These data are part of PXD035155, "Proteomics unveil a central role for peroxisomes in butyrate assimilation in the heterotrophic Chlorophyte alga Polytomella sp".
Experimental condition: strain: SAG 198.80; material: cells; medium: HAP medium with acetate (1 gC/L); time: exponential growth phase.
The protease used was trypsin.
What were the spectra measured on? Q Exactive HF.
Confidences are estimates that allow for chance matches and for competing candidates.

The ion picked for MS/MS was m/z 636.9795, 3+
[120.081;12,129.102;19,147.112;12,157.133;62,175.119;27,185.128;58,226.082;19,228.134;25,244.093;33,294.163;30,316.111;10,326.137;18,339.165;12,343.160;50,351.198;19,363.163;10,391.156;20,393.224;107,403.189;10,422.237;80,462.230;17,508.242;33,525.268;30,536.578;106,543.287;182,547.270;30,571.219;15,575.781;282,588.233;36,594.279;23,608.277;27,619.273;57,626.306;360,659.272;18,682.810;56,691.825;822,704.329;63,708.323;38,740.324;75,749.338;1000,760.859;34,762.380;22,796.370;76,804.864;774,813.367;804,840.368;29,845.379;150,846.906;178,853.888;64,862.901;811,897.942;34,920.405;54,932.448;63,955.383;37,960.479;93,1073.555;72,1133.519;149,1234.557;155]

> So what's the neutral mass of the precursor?
With 1.00728 as the proton mass, (m/z − 1.00728) × 3 = 1907.917 Da.

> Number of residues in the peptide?
Residue count: 18.

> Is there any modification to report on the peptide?
No, none.

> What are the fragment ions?
175.119 (y1), 543.287 (y5), 547.270 (y10++), 575.781 (y11++), 626.306 (y12++), 691.825 (y13++), 749.338 (y14++), 813.367 (y15++), 862.901 (y16++), 185.128 (b2), 932.448 (y8-NH3), 1133.519 (y11-NH3), 853.888 (y16-H2O++), 157.133 (a2), 228.134 (int VQ), 244.093 (int QD), 343.160 (int VQD)

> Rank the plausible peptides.
1. AIVQDMTGGSSYRPPSSR [high]